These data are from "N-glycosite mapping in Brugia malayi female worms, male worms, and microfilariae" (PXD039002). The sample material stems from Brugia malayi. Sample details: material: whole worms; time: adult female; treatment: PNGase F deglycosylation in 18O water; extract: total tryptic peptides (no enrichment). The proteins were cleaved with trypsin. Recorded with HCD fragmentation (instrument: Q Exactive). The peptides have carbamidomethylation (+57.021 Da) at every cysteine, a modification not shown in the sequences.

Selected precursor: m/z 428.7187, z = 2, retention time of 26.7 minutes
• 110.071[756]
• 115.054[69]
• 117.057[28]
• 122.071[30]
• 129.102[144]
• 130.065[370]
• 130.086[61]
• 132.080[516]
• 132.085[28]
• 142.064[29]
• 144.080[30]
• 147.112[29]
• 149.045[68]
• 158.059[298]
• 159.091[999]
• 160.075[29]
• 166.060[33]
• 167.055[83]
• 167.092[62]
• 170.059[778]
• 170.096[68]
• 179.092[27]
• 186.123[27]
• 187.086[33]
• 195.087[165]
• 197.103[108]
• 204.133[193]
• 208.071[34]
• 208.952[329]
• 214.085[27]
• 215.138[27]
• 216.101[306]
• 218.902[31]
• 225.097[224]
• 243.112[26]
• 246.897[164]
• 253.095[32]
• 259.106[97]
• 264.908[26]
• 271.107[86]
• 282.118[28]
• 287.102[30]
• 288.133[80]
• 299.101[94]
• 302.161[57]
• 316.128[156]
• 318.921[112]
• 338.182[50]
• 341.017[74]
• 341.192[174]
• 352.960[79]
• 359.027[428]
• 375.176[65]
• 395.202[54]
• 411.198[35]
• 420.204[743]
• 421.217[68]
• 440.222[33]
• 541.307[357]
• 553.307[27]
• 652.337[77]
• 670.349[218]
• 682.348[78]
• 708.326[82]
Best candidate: WEISHGK, 0.98
Modifications: none; Chemical formula: C39H57N11O11; Error: -1.2 ppm; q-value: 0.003; Protein: Calreticulin (bma-crt-1, A0A0J9XSV8); Residues: 63-69; Taxon: Brugia malayi; Observed mass: 855.423 Da
Fragment annotation:
  159.091 W immonium
  110.071 H immonium
  420.204 p-NH3 2+
  541.307 y5
  225.097 internal SH
  670.349 y6
  204.133 y2
  341.192 y3
  195.087 internal HG
  316.128 b2
  129.102 y1-H2O
  197.103 internal SH-CO
  288.133 a2
  652.337 y6-H2O
  167.092 internal HG-CO
  130.086 y1-NH3
  395.202 internal ISHG
  338.182 internal ISH
  411.198 b3-H2O
  147.112 y1
  282.118 internal SHG
  186.123 y2-H2O